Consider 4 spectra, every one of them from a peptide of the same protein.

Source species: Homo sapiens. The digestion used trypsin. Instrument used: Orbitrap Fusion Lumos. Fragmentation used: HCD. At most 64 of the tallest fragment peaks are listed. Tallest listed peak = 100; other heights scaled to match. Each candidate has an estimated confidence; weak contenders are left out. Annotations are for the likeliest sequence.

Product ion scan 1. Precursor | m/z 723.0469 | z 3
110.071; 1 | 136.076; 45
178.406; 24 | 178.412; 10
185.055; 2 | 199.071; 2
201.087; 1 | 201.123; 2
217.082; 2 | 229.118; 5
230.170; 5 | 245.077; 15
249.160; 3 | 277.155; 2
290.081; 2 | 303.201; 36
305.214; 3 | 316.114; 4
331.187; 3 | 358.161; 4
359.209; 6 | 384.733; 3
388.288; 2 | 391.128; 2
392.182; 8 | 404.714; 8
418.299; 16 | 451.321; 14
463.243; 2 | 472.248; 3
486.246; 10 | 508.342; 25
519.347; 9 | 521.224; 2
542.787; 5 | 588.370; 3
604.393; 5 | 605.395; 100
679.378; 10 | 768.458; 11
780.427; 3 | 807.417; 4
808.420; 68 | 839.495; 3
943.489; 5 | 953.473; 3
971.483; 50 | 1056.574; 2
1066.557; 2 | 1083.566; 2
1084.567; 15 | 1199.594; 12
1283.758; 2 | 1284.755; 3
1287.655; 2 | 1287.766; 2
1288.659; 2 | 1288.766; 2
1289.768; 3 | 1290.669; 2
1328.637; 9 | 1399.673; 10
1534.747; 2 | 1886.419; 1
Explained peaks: 451.32 = y1+ +K(+304.21); 508.34 = y2+ +G; 605.40 = y3+ +P; 303.20 = y3++; 768.46 = y4+ +Y; 384.73 = y4++; 839.50 = y5+ +A; 1083.57 = y7+ +DE; 418.30 = b1+ +(+304.21)-I; 519.35 = b2+ +T; 679.38 = b3+ +C(+57.02); 808.42 = b4+ +E; 971.48 = b5+ +Y; 1084.57 = b6+ +L; 1199.59 = b7+ +D; 1328.64 = b8+ +E; 1399.67 = b9+ +A; 588.37 = y3-NH3+; 953.47 = b5-H2O+; 1066.56 = b6-H2O+; 780.43 = a4+; 943.49 = a5+; 1056.57 = a6+; 201.09 = int. EA; 201.12 = int. LD-CO; 217.08 = int. DE-CO; 229.12 = int. LD; 245.08 = int. DE; 249.16 = int. YL-CO; 277.16 = int. YL; 290.08 = int. C(+57.02)E; 316.11 = int. DEA; 358.16 = int. LDE; 391.13 = int. TC(+57.02)E; 392.18 = int. YLD; 521.22 = int. EYLD; 136.08 = immonium Y; 305.21 = cleaved tag
Leading candidate: (+304.21)-ITC(+57.02)EYLDEAYPGK(+304.21) [firm]

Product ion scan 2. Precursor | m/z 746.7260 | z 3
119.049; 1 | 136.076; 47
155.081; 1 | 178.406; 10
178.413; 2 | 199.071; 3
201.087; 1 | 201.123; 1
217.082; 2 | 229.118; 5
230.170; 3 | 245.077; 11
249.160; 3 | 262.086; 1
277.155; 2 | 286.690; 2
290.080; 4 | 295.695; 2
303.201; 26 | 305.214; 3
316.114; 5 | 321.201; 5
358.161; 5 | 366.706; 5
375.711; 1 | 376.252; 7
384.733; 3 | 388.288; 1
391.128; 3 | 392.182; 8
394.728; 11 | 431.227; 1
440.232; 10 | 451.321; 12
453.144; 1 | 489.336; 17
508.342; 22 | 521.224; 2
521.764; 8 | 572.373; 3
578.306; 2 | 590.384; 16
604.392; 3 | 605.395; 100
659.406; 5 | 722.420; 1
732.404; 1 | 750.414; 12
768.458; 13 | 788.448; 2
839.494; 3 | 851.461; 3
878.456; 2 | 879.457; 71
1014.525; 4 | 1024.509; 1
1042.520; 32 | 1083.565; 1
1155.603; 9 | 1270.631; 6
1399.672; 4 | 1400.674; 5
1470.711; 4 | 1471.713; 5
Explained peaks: 451.32 = y1+ +K(+304.21); 508.34 = y2+ +G; 605.40 = y3+ +P; 303.20 = y3++; 768.46 = y4+ +Y; 384.73 = y4++; 839.49 = y5+ +A; 1083.57 = y7+ +DE; 376.25 = b1+ +(+304.21)-A; 489.34 = b2+ +I; 590.38 = b3+ +T; 750.41 = b4+ +C(+57.02); 879.46 = b5+ +E; 1042.52 = b6+ +Y; 1155.60 = b7+ +L; 1270.63 = b8+ +D; 1399.67 = b9+ +E; 1470.71 = b10+ +A; 572.37 = b3-H2O+; 732.40 = b4-H2O+; 1024.51 = b6-H2O+; 722.42 = a4+; 851.46 = a5+; 1014.53 = a6+; 155.08 = int. PG; 201.09 = int. EA; 201.12 = int. LD-CO; 217.08 = int. DE-CO; 229.12 = int. LD; 245.08 = int. DE; 249.16 = int. YL-CO; 262.09 = int. TC(+57.02); 277.16 = int. YL; 290.08 = int. C(+57.02)E; 316.11 = int. DEA; 358.16 = int. LDE; 391.13 = int. TC(+57.02)E; 392.18 = int. YLD; 453.14 = int. C(+57.02)EY; 521.22 = int. EYLD; 136.08 = immonium Y; 305.21 = cleaved tag; 1400.67 = b9+ iso1; 1471.71 = b10+ iso1
Leading candidate: (+304.21)-AITC(+57.02)EYLDEAYPGK(+304.21) [firm]

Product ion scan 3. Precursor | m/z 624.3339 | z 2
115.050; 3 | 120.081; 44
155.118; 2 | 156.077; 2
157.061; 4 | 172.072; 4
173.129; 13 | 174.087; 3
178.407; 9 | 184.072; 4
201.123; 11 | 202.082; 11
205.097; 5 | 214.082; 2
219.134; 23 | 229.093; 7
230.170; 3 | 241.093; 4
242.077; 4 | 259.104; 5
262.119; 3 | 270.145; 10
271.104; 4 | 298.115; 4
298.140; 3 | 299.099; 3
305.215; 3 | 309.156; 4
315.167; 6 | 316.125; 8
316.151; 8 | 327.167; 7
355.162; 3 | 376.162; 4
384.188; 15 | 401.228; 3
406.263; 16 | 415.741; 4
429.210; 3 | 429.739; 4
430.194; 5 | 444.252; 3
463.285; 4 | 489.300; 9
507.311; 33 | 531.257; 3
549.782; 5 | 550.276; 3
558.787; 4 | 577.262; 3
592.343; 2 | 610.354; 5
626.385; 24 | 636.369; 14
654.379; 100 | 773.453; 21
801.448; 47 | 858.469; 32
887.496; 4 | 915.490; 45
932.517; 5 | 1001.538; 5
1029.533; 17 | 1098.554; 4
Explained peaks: 219.13 = y2+ +SI; 406.26 = b1+ +(+304.21)-T; 507.31 = b2+ +T; 654.38 = b3+ +F; 801.45 = b4+ +F; 858.47 = b5+ +G; 915.49 = b6+ +G; 1029.53 = b7+ +N; 201.12 = y2-H2O+; 315.17 = y3-H2O+; 316.15 = y3-NH3+; 429.21 = y5-H2O+; 430.19 = y5-NH3+; 577.26 = y6-NH3+; 489.30 = b2-H2O+; 636.37 = b3-H2O+; 1098.55 = b8-H2O+; 626.39 = a3+; 773.45 = a4+; 887.50 = a6+; 1001.54 = a7+; 115.05 = int. GG; 172.07 = int. GN; 174.09 = int. NS-CO; 184.07 = int. NS-H2O; 202.08 = int. NS; 205.10 = int. FG; 229.09 = int. GGN; 241.09 = int. GNS-H2O; 259.10 = int. GNS; 262.12 = int. FGG; 316.13 = int. GGNS; 376.16 = int. FGGN; 120.08 = immonium F; 305.22 = cleaved tag
Leading candidate: (+304.21)-TTFFGGNSI [firm]

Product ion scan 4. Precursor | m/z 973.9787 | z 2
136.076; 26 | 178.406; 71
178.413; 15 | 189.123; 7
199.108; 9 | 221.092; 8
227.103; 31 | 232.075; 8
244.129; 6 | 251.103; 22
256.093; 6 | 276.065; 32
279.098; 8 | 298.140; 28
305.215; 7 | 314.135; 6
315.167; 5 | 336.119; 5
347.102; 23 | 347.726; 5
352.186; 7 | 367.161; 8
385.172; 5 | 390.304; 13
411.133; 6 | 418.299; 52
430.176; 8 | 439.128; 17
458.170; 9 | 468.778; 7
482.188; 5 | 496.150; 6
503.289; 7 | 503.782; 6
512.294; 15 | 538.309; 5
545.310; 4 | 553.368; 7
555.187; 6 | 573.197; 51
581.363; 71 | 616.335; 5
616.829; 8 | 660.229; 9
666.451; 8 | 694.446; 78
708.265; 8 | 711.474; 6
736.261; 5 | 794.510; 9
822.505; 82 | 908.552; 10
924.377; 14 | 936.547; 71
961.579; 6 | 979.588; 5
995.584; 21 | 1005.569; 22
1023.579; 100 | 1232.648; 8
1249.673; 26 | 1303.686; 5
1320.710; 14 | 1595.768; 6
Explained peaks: 189.12 = y2+ +GL; 352.19 = y3+ +Y; 924.38 = y8+; 418.30 = b1+ +(+304.21)-L; 581.36 = b2+ +Y; 694.45 = b3+ +L; 822.51 = b4+ +Q; 936.55 = b5+ +N; 1023.58 = b6+ +S; 1249.67 = b8+ +PE; 1320.71 = b9+ +A; 1595.77 = b11+ +C(+57.02)D; 1005.57 = b6-H2O+; 1232.65 = b8-NH3+; 1303.69 = b9-NH3+; 390.30 = a1+; 553.37 = a2+; 666.45 = a3+; 794.51 = a4+; 908.55 = a5+; 995.58 = a6+; 199.11 = int. PE-CO; 221.09 = int. YG; 227.10 = int. PE; 232.08 = int. AC(+57.02); 251.10 = int. DY-CO; 276.07 = int. C(+57.02)D; 279.10 = int. DY; 298.14 = int. PEA; 314.14 = int. SPE; 336.12 = int. DYG; 347.10 = int. AC(+57.02)D; 385.17 = int. SPEA; 439.13 = int. C(+57.02)DY; 458.17 = int. PEAC(+57.02); 496.15 = int. C(+57.02)DYG; 573.20 = int. PEAC(+57.02)D; 736.26 = int. PEAC(+57.02)DY; 136.08 = immonium Y; 305.22 = cleaved tag
Leading candidate: (+304.21)-LYLQNSPEAC(+57.02)DYGL [firm]

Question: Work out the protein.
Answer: Glutathione S-transferase omega-1 (GSTO1, P78417).

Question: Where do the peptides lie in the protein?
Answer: AITCEYLDEAYPGK (87-100), ITCEYLDEAYPGK (88-100), TTFFGGNSI (162-170), LYLQNSPEACDYGL (228-241).

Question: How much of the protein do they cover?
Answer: 15% of the sequence (37 out of 241 residues).